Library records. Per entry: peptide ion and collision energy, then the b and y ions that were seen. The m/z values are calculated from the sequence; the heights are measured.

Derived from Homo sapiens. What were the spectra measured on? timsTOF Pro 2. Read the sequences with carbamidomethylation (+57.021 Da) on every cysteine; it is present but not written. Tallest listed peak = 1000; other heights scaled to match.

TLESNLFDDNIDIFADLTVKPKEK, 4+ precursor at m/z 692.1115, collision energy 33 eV
(215.1390, 314) (b2+);(344.1816, 428) (b3+);(501.3031, 327) (y4+);(529.3162, 419) (y9++);(545.2566, 336) (b5+);(564.8348, 514) (y10++);(629.3981, 136) (y5+);(638.3690, 1000) (y11++);
(658.3406, 314) (b6+);(694.9110, 254) (y12++);(728.4665, 273) (y6+);(752.4245, 559) (y13++);(805.4091, 165) (b7+);(808.9666, 422) (y14++);(829.5142, 216) (y7+);(865.9880, 295) (y15++);
(920.4360, 454) (b8+);(923.5015, 111) (y16++);(942.5983, 362) (y8+);(981.0150, 244) (y17++);(1035.4629, 168) (b9+);(1054.5492, 216) (y18++);(1057.6252, 333) (y9+);(1111.0912, 117) (y19++);
(1128.6624, 209) (y10+);(1149.5059, 235) (b10+);(1275.7307, 79) (y11+);(1503.8417, 314) (y13+)

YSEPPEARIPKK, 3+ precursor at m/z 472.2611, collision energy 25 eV
(356.7451, 854) (y6++);(372.2605, 302) (y3+);(469.7927, 1000) (y8++);(518.3191, 828) (y9++);(582.8404, 802) (y10++);(626.3564, 677) (y11++);(641.4457, 129) (y5+);(712.4828, 280) (y6+);
(841.5254, 250) (y7+);(938.5782, 388) (y8+);(1035.6310, 168) (y9+);(1043.5156, 168) (b9+)

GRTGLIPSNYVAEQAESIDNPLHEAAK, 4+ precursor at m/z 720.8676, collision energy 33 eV
(348.2136, 366) (b7++);(372.1990, 229) (b4+);(391.7296, 466) (b8++);(418.2296, 395) (y4+);(440.2378, 229) (y8++);(448.7511, 308) (b9++);(485.2831, 311) (b5+);(530.2827, 342) (b10++);
(555.2885, 229) (y5+);(579.8170, 395) (b11++);(597.8093, 34) (y11++);(598.3671, 1000) (b6+);(615.3355, 247) (b12++);(662.3306, 287) (y12++);(668.3726, 266) (y6+);(679.8568, 245) (b13++);
(697.8492, 279) (y13++);(743.8860, 361) (b14++);(761.8784, 176) (y14++);(765.4254, 142) (y7+);(782.4519, 145) (b8+);(826.3997, 174) (y15++);(861.9183, 434) (y16++);(879.4683, 174) (y8+);
(896.4948, 303) (b9+);(911.4525, 389) (y17++);(992.9842, 253) (y18++);(994.4952, 168) (y9+);(1050.0056, 208) (y19++);(1059.5582, 137) (b10+);(1093.5216, 218) (y20++);(1142.0480, 163) (y21++);
(1158.6266, 129) (b11+);(1194.6113, 195) (y11+);(1323.6539, 100) (y12+);(1394.6910, 192) (y13+);(1522.7496, 34) (y14+);(1651.7922, 132) (y15+)

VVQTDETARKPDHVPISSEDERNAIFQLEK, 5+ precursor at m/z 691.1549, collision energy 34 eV
(327.2027, 344) (b3+);(389.2395, 353) (y3+);(517.2980, 423) (y4+);(624.3408, 581) (y10++);(664.3665, 473) (y5+);(672.3199, 328) (b6+);(681.8542, 411) (y11++);(739.3734, 734) (b13++);
(746.3755, 540) (y12++);(777.4505, 407) (y6+);(788.9075, 324) (b14++);(789.8915, 452) (y13++);(833.4076, 1000) (y14++);(848.4876, 515) (y7+);(938.4760, 639) (y16++);(962.5306, 382) (y8+);
(988.0102, 208) (y17++)

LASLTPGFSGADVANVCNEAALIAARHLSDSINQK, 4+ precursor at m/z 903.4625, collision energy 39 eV
(385.2445, 57) (b4+);(486.2922, 403) (b5+);(589.3304, 381) (y5+);(670.3575, 949) (y12++);(704.3574, 438) (y6+);(787.4349, 335) (b8+);(854.4786, 1000) (y16++);(904.4734, 432) (y8+);
(931.4883, 403) (b10+);(976.0214, 170) (y18++);(1041.5323, 341) (y9+);(1056.0367, 557) (y19++);(1105.5709, 460) (y20++);(1117.5524, 335) (b12+);(1162.5924, 574) (y21++);(1198.1110, 131) (y22++);
(1216.6208, 551) (b13+);(1247.6451, 449) (y23++);(1287.6580, 460) (b14+)

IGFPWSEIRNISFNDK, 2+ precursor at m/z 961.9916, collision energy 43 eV
(262.1397, 221) (y2+);(376.1827, 483) (y3+);(415.2340, 971) (b4+);(523.2511, 1000) (y4+);(601.3133, 267) (b5+);(610.2831, 436) (y5+);(688.3453, 395) (b6+);(723.3672, 541) (y6+);
(817.3879, 448) (b7+);(837.4101, 372) (y7+);(930.4720, 314) (b8+);(993.5112, 587) (y8+);(1086.5731, 634) (b9+);(1106.5953, 674) (y9+);(1200.6160, 343) (b10+);(1235.6378, 349) (y10+);
(1313.7001, 331) (b11+);(1322.6699, 233) (y11+);(1400.7321, 314) (b12+);(1508.7493, 436) (y12+);(1547.8005, 366) (b13+);(1605.8020, 262) (y13+);(1661.8435, 186) (b14+)

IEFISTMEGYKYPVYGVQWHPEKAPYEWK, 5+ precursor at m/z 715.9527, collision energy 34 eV
(243.1339, 280) (b2+);(333.1921, 235) (y2+);(390.2024, 297) (b3+);(462.2347, 1000) (y3+);(574.2928, 386) (y9++);(625.2980, 239) (y4+);(642.8222, 382) (y10++);(691.3661, 280) (b6+);
(722.3508, 229) (y5+);(735.8619, 437) (y11++);(793.3879, 382) (y6+);(799.8912, 338) (y12++);(822.4066, 501) (b7+);(829.9103, 447) (b14++);(849.4254, 307) (y13++);(877.9361, 256) (y14++);
(921.4829, 328) (y7+);(959.4678, 464) (y15++);(1009.0020, 222) (y16++);(1050.5255, 328) (y8+);(1057.5283, 348) (y17++);(1147.5782, 358) (y9+);(1171.5339, 235) (b10+);(1299.6289, 75) (b11+);
(1313.1499, 304) (y21++);(1462.6923, 113) (b12+);(1622.2784, 31) (b27++)

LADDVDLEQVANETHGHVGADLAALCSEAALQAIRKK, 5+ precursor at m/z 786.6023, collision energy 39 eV
(275.2078, 199) (y2+);(300.1554, 635) (b3+);(372.2480, 325) (y6++);(415.1823, 746) (b4+);(431.3089, 302) (y3+);(464.3085, 302) (y8++);(499.8271, 394) (y9++);(514.2507, 627) (b5+);
(544.3929, 483) (y4+);(607.8644, 281) (y11++);(615.4301, 486) (y5+);(629.2777, 1000) (b6+);(687.8798, 360) (y12++);(742.3618, 683) (b7+);(743.4886, 409) (y6+);(744.4218, 617) (y13++);
(779.9403, 905) (y14++);(815.4589, 538) (y15++);(856.5727, 646) (y7+);(871.4044, 239) (b8+);(872.0009, 517) (y16++);(922.9241, 525) (b17++);(927.6098, 465) (y8+);(929.5144, 157) (y17++);
(965.0330, 157) (y18++);(972.4583, 220) (b18++);(993.5437, 273) (y19++);(998.6469, 677) (y9+);(999.4630, 231) (b9+);(1000.9691, 265) (b19++);(1043.0779, 281) (y20++);(1094.0011, 415) (b21++);
(1098.5314, 81) (b10+);(1111.6073, 147) (y21++);(1127.6896, 176) (y10+);(1140.1180, 312) (y22++);(1150.5431, 102) (b22++);(1186.0616, 155) (b23++);(1208.6476, 155) (y23++);(1214.7216, 142) (y11+);
(1221.5802, 291) (b24++);(1259.1714, 178) (y24++);(1278.1223, 184) (b25++);(1323.6926, 199) (y25++);(1374.7522, 192) (y12+);(1380.7141, 234) (y26++);(1416.2327, 121) (y27++);(1487.8363, 194) (y13+);
(1558.8734, 79) (y14+)

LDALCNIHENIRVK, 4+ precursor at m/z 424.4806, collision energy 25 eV
(413.2395, 891) (b4+);(504.8011, 1000) (y8++);(515.3664, 62) (y4+);(629.4093, 452) (y5+);(641.8379, 616) (y10++);(698.3799, 247) (y11++);(758.4519, 363) (y6+);(895.5108, 452) (y7+);
(1008.5949, 164) (y8+)